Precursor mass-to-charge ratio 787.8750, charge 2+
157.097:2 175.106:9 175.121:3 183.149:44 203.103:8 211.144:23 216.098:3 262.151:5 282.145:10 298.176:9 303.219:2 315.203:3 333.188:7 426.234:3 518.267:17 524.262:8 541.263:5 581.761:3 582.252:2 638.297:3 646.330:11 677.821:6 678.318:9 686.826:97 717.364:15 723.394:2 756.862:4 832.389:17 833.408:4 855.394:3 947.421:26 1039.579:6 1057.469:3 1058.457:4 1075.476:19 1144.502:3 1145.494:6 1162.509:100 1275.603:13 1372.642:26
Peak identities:
- y1, 175.121
- y2, 262.151
- y3, 333.188
- y5, 518.267
- y6, 646.330
- y7, 717.364
- y8, 832.389
- y9, 947.421
- y10, 1075.476
- y11, 1162.509
- y11 2+, 581.761
- y12, 1275.603
- y12 2+, 638.297
- y13, 1372.642
- y13 2+, 686.826
- b2, 203.103
- b10, 1057.469
- y10-NH3, 1058.457
- y11-H2O, 1144.502
- y11-NH3, 1145.494
- y13-H2O 2+, 677.821
- y13-NH3 2+, 678.318
- b3-H2O, 282.145
- a2, 175.106
- PI-CO internal, 183.149
- PI internal, 211.144
- SQ internal, 216.098
- PIS internal, 298.176
- PISQ internal, 426.234
- PISQD internal, 541.263
Putative peptide: TTPISQDDAQGQASR
How sure: firm, 99%
Alternatives: none
Mods: none
Precursor mass error: +1.4 ppm
Cleavages seen: 12 of 14

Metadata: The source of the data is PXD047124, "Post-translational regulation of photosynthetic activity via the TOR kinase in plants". Sample origin: Nicotiana benthamiana. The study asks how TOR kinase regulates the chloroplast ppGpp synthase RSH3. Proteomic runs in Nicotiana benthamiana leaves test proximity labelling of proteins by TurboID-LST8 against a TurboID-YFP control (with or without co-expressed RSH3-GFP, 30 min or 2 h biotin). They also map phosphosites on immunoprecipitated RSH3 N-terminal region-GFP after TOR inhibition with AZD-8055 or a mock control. Sample conditions: material: leaf; treatment: AZD-8055 (TOR inhibitor); dose: 10 µM. Digestion of the proteins employed trypsin. Acquisition details: instrument Q Exactive, fragmentation HCD.